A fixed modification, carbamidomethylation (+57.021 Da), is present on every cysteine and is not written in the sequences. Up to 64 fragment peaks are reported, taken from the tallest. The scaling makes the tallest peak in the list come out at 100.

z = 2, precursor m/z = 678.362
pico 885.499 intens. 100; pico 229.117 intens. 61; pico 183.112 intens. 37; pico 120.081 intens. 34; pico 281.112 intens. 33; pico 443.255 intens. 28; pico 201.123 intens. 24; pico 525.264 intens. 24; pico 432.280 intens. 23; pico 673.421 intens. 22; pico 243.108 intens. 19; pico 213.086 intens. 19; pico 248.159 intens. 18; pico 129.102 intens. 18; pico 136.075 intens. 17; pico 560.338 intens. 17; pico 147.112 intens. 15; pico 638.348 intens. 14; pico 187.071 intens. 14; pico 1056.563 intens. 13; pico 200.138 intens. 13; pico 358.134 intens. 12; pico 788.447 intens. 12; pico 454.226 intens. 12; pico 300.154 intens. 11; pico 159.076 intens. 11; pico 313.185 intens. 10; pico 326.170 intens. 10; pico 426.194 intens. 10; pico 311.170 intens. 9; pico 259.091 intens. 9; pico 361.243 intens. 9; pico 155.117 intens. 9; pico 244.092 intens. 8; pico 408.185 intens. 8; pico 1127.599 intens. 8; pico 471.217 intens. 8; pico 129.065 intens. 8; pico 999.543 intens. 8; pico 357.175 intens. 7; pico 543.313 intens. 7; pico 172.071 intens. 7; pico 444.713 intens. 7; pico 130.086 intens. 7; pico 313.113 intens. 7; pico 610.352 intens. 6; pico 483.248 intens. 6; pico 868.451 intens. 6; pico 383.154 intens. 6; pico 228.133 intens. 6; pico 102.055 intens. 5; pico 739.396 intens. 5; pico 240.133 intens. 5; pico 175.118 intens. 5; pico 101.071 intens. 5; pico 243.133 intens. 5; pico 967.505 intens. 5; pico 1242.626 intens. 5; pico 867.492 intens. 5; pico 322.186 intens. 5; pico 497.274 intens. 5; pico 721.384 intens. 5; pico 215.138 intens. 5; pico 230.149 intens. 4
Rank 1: LDAGNPDIQALTK
Estimated probability: 99%
Mods: none
Explained intensity: 69%
Bond coverage: 12 of 12
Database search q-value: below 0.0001
From protein: Uncharacterized protein (PTTT1_LOCUS17549, A0A8J9X3T6)
Location: 155-167
Species: Phaeodactylum tricornutum
Neutral mass: 1354.709 Da
Stretches of unproven order: none
Fragment annotation: y8 885.499, b2 229.117, y8++ 443.255, a2 201.123, internal PDIQA 525.264, y4 432.280, y6 673.421, internal AGN 243.108, internal PD 213.086, y2 248.159, y1-H2O 129.102, y5 560.338, y1 147.112, internal PDIQAL 638.348, internal DA 187.071, y10 1056.563, internal DAGN 358.134, y7 788.447, internal PDIQ 454.226, b3 300.154, internal DA-CO 159.076, internal IQA 313.185, internal PDI 326.170, y3 361.243, internal DAG 244.092, y11 1127.599, b5 471.217, internal AG 129.065, y9 999.543, b4 357.175, y5-NH3 543.313, internal GN 172.071, y1-NH3 130.086, imm Q 101.071, y12 1242.626, y8-H2O 867.492, internal LT 215.138, y2-H2O 230.149

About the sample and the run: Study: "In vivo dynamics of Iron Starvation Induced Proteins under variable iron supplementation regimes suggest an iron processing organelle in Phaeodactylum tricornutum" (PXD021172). Origin (species): Phaeodactylum tricornutum. Conditions of this sample: material: cells. The digest was prepared with trypsin. Tandem mass spectra were obtained on Q Exactive Plus.